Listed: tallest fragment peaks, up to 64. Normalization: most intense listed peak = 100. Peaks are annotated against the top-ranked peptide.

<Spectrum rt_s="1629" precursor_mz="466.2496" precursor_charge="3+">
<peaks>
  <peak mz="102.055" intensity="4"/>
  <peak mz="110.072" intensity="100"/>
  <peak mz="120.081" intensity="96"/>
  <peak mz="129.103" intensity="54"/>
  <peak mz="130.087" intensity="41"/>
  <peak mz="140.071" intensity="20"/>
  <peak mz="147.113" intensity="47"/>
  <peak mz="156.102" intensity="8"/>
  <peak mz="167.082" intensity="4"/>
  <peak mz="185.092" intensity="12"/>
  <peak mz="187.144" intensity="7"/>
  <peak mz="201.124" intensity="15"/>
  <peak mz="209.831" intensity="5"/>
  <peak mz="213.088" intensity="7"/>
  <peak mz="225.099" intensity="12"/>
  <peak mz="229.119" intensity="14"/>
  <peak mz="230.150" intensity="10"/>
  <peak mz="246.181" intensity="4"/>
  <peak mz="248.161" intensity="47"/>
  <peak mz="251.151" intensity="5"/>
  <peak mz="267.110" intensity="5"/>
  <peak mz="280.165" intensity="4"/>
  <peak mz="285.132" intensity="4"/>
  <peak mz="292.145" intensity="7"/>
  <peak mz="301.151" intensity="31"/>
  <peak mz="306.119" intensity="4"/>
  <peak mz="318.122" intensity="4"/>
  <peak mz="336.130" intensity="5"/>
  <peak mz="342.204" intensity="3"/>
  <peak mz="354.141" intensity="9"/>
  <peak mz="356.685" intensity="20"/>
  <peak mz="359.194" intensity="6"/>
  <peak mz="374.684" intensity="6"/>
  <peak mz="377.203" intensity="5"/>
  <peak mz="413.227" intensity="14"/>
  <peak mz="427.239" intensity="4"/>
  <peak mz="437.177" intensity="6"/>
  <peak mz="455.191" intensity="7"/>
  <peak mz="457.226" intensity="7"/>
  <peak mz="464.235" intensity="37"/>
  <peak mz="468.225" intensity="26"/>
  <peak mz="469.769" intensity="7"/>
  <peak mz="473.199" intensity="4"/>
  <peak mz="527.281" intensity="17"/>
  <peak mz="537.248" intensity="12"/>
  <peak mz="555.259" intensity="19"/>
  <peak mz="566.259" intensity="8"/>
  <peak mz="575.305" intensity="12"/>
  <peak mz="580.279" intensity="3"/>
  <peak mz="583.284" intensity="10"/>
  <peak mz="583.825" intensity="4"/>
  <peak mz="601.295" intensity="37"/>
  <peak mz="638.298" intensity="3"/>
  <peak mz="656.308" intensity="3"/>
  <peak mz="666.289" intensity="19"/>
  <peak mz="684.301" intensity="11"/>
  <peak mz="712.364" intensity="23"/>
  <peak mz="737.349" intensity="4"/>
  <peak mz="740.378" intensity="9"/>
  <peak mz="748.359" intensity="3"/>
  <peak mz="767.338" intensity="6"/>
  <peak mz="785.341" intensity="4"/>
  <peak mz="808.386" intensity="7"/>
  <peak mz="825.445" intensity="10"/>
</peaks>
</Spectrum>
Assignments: 147.113 is y1+ +K; 246.181 is y2+ +V; 575.305 is y5+ +EEA; 712.364 is y6+ +H; 356.685 is y6++; 825.445 is y7+ +L; 413.227 is y7++; 469.769 is y8++ +L; 527.281 is y9++ +D; 583.825 is y10++ +L; 129.103 is y1-H2O+; 130.087 is y1-NH3+; 213.088 is b2-H2O+; 102.055 is a1+; 342.204 is internal-LDL; 110.072 is imm(H)
Proposed peptide: ETLDLLHEEAVK
Conf.: 99%
Modifications: none; Chemical formula: C61H101N15O22; Calculated monoisotopic mass: 1395.7246 Da; Precursor mass error: +1.7 ppm; Share of listed intensity explained: 38%; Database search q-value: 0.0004; Order taken from the database: E1-T2, E8-A10

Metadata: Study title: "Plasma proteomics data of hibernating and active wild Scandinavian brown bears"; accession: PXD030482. The sample under study is from Ursus arctos arctos. Experimental condition: material: blood plasma (EDTA); extract: 50K MWCO filter permeate. Proteolytic enzyme: trypsin. The measurements used Q Exactive HF as the mass spectrometer and HCD for fragmentation.